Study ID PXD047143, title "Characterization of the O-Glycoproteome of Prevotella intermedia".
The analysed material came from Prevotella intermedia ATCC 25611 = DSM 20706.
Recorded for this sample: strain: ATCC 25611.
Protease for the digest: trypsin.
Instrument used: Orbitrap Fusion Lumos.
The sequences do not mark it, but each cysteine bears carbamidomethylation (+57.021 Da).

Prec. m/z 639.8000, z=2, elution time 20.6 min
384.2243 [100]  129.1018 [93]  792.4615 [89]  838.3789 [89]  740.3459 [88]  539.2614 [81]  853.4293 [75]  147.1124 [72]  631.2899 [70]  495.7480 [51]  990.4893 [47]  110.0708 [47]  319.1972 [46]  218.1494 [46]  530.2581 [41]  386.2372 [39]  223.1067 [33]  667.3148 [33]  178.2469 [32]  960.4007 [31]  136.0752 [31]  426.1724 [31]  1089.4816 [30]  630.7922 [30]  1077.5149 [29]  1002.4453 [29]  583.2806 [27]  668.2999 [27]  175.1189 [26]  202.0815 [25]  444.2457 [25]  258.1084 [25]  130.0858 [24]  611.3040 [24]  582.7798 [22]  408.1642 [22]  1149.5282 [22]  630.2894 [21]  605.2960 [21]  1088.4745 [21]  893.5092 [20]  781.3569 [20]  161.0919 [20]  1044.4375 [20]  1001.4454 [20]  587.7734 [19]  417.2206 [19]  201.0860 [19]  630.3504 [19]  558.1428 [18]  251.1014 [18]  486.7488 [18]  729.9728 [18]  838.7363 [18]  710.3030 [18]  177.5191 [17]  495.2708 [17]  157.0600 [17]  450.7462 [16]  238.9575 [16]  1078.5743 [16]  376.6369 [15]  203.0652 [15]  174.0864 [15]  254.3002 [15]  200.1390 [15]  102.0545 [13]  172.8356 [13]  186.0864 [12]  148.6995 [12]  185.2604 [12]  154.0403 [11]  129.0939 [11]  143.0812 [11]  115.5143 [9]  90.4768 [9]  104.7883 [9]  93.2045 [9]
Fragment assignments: y1 (147.1124); y2 (218.1494); y3 (319.1972); y5 (611.3040); y6 (740.3459); y7 (853.4293); y8 (990.4893); y8²⁺ (495.7480); y9 (1077.5149); y10²⁺ (582.7798); b2 (202.0815); b4 (426.1724); b5 (539.2614); b6 (668.2999); b8 (960.4007); y1-H2O (129.1018); y1-NH3 (130.0858); y2-H2O (200.1390); y9-H2O²⁺ (530.2581); b4-H2O (408.1642); a2 (174.0864); precursor-H2O²⁺ (630.7922); precursor-NH3²⁺ (631.2899); imm E (102.0545); imm H (110.0708); imm Y (136.0752); y10²⁺+i (583.2806)
Possible sequences:
- NSSHIEYETAK (99%)
Mods: none | Molecular formula: C54H83N15O21 | Precursor mass error: -2.6 ppm | Bond coverage: 9 of 10 | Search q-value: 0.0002 | Source protein: Elongation factor Tu (tuf, A0A2A6EK37) | Taxon: Prevotella intermedia | Precursor neutral mass: 1277.585 Da | Specificity: one end was not made by the enzyme